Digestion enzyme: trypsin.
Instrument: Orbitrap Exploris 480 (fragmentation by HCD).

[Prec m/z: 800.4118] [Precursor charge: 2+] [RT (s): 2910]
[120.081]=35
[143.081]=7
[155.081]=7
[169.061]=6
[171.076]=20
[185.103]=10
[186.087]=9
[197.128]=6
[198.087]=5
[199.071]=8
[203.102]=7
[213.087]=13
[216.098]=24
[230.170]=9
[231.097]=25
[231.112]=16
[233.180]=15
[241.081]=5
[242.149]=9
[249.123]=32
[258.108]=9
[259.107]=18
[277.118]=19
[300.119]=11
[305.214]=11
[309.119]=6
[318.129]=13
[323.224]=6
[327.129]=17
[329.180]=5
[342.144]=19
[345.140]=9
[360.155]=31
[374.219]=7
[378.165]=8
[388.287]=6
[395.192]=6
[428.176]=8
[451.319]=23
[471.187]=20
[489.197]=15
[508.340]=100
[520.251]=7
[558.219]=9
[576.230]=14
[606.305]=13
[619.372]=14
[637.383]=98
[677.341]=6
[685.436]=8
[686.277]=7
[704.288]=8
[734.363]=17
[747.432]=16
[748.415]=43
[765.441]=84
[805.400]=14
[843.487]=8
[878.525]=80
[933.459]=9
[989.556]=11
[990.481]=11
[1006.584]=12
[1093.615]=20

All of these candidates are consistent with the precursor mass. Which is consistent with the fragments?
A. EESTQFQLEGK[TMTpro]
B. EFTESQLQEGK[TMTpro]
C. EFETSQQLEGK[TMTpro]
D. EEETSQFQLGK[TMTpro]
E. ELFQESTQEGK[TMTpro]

Result: B, EFTESQLQEGK[TMTpro]. b and y ions that find a matching peak: 4 for A, 9 for B, 7 for C, 2 for D and 4 for E.

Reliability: near certain, 99%
Explained peaks: 508.340 [y2], 637.383 [y3], 765.441 [y4], 878.525 [y5], 748.415 [y4-NH3], 120.081 [imm(F)], 249.123 [a2], 360.155 [b3-H2O], 231.097 [int(TE)], 216.098 [int(SQ)], 451.319 [y1], 1093.615 [y7], 277.118 [b2], 259.107 [b2-H2O], 327.129 [int(ESQ-H2O)], 747.432 [y4-H2O], 489.197 [b4-H2O], 619.372 [y3-H2O], 576.230 [b5-H2O], 318.129 [int(TES)], 213.087 [int(TE-H2O)], 1006.584 [y6], 989.556 [y6-NH3], 305.214 [cleaved tag], 300.119 [int(TES-H2O)], 258.108 [int(QE)], 242.149 [int(QL)], 345.140 [int(ESQ)], 704.288 [b6-H2O], 378.165 [b3], 203.102 [int(TE-CO)], 329.180 [int(SQL)], 198.087 [int(SQ-H2O)]